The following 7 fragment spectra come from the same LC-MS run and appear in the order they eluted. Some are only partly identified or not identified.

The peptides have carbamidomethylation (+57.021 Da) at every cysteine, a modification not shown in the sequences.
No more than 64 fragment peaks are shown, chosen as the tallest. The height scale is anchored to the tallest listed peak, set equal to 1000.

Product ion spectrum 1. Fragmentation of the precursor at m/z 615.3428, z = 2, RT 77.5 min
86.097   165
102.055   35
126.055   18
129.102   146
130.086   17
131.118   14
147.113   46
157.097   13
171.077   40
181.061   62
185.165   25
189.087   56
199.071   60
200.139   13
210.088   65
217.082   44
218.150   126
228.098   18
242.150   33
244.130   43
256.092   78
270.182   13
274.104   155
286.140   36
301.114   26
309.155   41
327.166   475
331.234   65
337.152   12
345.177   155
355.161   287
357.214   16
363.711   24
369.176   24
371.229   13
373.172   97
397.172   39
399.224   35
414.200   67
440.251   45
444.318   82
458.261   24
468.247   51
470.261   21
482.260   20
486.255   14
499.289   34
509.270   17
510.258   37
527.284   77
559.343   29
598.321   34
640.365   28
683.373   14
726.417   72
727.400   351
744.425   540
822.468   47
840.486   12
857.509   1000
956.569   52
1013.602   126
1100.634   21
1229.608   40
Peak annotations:
y(1) +K: 147.113
y(2) +A: 218.150
y(3) +I: 331.234
y(4) +L: 444.318
y(5) +D: 559.343
y(7) +QG: 744.425
y(8) +I: 857.509
y(10) +GV: 1013.602
y(11) +S: 1100.634
b(2) +ES: 217.082
b(3) +G: 274.104
b(4) +V: 373.172
b(5) +I: 486.255
y(1)-H2O: 129.102
y(1)-NH3: 130.086
y(2)-H2O: 200.139
y(7)-H2O: 726.417
y(7)-NH3: 727.400
y(7)-H2O^2+: 363.711
y(8)-NH3: 840.486
b(2)-H2O: 199.071
b(3)-H2O: 256.092
b(4)-H2O: 355.161
b(5)-H2O: 468.247
a(1): 102.055
a(2): 189.087
a(4): 345.177
a(5): 458.261
internal GV: 157.097
internal IQ: 242.150
internal SGV: 244.130
internal GVI: 270.182
internal GDL: 286.140
internal QGD: 301.114
internal SGVI: 357.214
internal GDLI: 399.224
internal IQGD: 414.200
immonium L/I: 86.097
Leading candidate: ESGVIQGDLIAK
Reliability: very strong
Not ruled out: none in contention

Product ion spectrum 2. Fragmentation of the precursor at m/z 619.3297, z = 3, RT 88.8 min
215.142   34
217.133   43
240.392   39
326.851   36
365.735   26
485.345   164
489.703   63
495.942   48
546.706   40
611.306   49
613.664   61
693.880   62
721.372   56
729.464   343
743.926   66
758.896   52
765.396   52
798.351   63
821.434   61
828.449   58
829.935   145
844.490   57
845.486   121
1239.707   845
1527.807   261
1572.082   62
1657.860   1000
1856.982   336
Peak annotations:
y(4): 485.345
y(6) +PF: 729.464
y(7) +D: 844.490
b(6): 721.372
p-NH3^3+: 613.664
Leading candidate: SNKPFFYQDPFPLKK
Reliability: strong
Not ruled out: none in contention

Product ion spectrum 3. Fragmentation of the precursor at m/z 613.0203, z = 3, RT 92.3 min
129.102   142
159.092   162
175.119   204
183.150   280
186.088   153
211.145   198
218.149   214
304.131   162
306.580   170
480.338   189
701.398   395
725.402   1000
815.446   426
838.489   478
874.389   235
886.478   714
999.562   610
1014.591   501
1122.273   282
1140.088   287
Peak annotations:
y(1) +R: 175.119
y(6): 701.398
y(7) +N: 815.446
y(8) +A: 886.478
y(9) +L: 999.562
b(7): 725.402
b(8) +I: 838.489
internal QG: 186.088
Leading candidate: RAQGAQLILANGLNLER
Reliability: strong
Not ruled out: none in contention

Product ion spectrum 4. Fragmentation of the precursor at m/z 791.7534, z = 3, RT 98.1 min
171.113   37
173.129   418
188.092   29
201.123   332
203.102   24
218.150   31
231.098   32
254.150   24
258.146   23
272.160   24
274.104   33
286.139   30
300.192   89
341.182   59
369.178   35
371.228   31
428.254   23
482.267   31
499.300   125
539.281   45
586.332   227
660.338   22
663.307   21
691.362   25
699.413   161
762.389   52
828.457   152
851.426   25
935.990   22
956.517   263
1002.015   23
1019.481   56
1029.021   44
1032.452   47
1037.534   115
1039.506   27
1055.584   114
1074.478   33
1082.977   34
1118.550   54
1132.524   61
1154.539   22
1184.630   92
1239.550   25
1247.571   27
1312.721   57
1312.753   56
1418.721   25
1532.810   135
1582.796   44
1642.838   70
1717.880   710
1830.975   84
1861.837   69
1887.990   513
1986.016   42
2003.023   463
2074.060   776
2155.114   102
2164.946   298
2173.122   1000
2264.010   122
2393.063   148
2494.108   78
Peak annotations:
y(4): 499.300
y(5) +S: 586.332
y(6) +I: 699.413
y(7) +E: 828.457
y(8) +Q: 956.517
y(9) +V: 1055.584
y(10) +E: 1184.630
y(11) +K: 1312.721
y(13) +GY: 1532.810
y(15) +GQ: 1717.880
y(16) +I: 1830.975
y(17) +G: 1887.990
y(18) +D: 2003.023
y(18)^2+: 1002.015
y(19) +A: 2074.060
y(19)^2+: 1037.534
y(20) +V: 2173.122
b(2) +TV: 201.123
b(3) +V: 300.192
b(4) +A: 371.228
y(17)-NH3^2+: 935.990
y(19)-NH3^2+: 1029.021
y(20)-H2O: 2155.114
a(2): 173.129
internal VA: 171.113
internal KE: 258.146
internal VAD: 286.139
Leading candidate: TVVADGIGQGYKEVQEISPNLR
Reliability: very strong
Not ruled out: none in contention
Probable second peptide in the scan: ESGLLGLTEVTSDCRYVEDNYATKEDAK (4+, m/z 791.63): y(2) 218.150, b(3) 274.104, y(6) 691.362, y(9) 1039.506, y(10) 1154.539, y(15) 1861.837, y(18) 2164.946, y(19) 2264.010, y(20) 2393.063, y(21) 2494.108

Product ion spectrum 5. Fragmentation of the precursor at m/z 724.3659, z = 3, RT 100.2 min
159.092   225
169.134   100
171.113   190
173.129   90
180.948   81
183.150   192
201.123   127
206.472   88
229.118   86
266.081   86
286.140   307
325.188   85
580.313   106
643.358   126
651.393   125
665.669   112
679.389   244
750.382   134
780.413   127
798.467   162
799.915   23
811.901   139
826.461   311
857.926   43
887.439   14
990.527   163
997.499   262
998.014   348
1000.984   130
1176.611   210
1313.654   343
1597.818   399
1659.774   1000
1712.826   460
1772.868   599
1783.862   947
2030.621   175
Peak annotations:
y(11): 1313.654
y(13)^2+ +SV: 750.382
y(14) +C: 1659.774
y(15) +L: 1772.868
y(17)^2+ +DL: 1000.984
b(2) +AV: 171.113
b(3) +D: 286.140
Leading candidate: AVDLLCSVACDSVTYRITK
Reliability: strong
Not ruled out: none in contention

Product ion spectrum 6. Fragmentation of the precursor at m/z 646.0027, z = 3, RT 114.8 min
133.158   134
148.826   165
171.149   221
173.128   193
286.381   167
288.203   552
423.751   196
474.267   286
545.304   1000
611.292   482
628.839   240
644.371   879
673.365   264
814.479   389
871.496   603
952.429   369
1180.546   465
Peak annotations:
y(2) +LR: 288.203
y(4) +AD: 474.267
y(5) +A: 545.304
y(6) +V: 644.371
y(8) +GI: 814.479
y(9) +G: 871.496
b(7): 611.292
Leading candidate: WAGPGAAPEDIGGIVAADLR
Reliability: strong
Not ruled out: none in contention

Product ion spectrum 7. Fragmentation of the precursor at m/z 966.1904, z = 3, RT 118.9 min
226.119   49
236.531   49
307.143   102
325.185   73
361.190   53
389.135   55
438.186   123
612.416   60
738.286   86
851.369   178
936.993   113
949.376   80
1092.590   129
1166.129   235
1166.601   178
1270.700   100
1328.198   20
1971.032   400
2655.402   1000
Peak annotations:
y(5): 612.416
y(20): 1971.032
y(22)^2+ +NV: 1092.590
y(23)^2+ +F: 1166.129
y(27): 2655.402
y(27)^2+: 1328.198
b(14): 1270.700
b(13)-NH3: 1166.601
internal PAG: 226.119
internal NPL: 325.185
Leading candidate: AGIPAGVFNVVTGSAGDIGGELTSNPLVRK
Reliability: very weak
Not ruled out: AGLPAGVFNVVTGSAGDIGGELTSNPLVRK - very weak

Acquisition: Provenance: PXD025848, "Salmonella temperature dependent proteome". Species sampled: Salmonella enterica subsp. enterica serovar Typhimurium str. 14028S. Late-log cells lysed in 9.3 M urea; DTT reduction, iodoacetamide alkylation, LysC/trypsin digestion; nano-LC on PepMap C18 (50 cm, 180 min gradient) with Q Exactive Plus, data-dependent MS/MS, label-free quantification. Experimental condition: strain: 14028s (NCTC 12023); genotype: wild type; material: whole cell lysate; treatment: growth temperature 20 °C; medium: LB medium. Digestion of the proteins employed trypsin.